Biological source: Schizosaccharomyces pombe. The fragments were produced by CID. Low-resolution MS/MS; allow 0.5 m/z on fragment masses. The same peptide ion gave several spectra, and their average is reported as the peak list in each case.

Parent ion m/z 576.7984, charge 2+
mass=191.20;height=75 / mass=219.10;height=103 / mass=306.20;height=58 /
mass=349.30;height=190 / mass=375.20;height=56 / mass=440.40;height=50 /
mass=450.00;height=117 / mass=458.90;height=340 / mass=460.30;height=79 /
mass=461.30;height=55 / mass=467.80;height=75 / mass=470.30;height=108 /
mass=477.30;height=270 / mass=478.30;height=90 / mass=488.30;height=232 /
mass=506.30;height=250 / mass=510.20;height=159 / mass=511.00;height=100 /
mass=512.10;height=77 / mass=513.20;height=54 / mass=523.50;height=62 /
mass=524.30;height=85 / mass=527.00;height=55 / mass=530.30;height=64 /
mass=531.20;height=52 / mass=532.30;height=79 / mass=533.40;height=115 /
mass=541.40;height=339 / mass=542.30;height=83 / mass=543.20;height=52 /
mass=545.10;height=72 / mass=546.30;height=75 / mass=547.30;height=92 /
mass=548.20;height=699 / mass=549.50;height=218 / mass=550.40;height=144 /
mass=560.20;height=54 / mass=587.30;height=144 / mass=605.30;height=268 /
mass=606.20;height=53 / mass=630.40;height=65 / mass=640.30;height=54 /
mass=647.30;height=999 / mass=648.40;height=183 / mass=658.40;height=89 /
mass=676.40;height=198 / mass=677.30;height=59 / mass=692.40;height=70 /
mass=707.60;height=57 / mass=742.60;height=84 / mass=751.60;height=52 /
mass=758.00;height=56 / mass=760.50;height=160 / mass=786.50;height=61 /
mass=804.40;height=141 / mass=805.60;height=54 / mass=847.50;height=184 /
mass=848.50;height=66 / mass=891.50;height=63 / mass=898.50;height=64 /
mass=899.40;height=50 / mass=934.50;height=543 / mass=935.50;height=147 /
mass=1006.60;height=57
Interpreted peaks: 349.30 = y3 +SDK | 477.30 = y4 +Q | 548.20 = y5 +A | 647.30 = y6 +V | 760.50 = y7 +L | 847.50 = y8 +S | 934.50 = y9 +S | 467.80 = y9++ | 541.40 = y10++ +F | 219.10 = b2 +AF | 306.20 = b3 +S | 506.30 = b5 +SL | 605.30 = b6 +V | 676.40 = b7 +A | 804.40 = b8 +Q | 891.50 = b9 +S | 1006.60 = b10 +D | 460.30 = y4-NH3 | 530.30 = y5-H2O | 630.40 = y6-NH3 | 458.90 = y9-H2O++ | 375.20 = b4-H2O | 488.30 = b5-H2O | 587.30 = b6-H2O | 658.40 = b7-H2O | 786.50 = b8-H2O | 191.20 = a2 | 478.30 = y4 isotope | 606.20 = b6 isotope | 648.40 = y6 isotope | 677.30 = b7 isotope | 805.60 = b8 isotope | 848.50 = y8 isotope | 935.50 = y9 isotope
Top hit: AFSSLVAQSDK, 0.99
Elemental formula: C50H81N13O18 | Monoisotopic mass: 1151.5823 Da | Stretches of unproven order: none